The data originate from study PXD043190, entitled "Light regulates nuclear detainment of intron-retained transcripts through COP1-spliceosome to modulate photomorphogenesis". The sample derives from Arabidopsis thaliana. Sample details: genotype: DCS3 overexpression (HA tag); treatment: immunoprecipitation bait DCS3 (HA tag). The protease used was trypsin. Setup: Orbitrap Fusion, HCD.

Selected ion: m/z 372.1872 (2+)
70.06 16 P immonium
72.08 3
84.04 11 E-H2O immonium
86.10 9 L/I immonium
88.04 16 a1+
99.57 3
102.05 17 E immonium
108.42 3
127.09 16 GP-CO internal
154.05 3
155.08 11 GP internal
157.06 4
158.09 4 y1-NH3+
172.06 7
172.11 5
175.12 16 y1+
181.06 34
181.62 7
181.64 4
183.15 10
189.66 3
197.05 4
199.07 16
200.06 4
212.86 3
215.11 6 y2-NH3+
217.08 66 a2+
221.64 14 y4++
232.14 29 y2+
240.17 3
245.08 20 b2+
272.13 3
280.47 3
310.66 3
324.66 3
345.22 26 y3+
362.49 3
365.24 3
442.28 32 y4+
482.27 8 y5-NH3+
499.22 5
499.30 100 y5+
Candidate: DEGPIGR - 0.95
Elemental formula: C30H50N10O12
Theoretical neutral mass: 742.3610 Da
Precursor error: -1.5 ppm
Intensity explained: 75%
Cleavages seen: 5 of 6
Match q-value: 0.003
Precursor neutral mass: 742.360 Da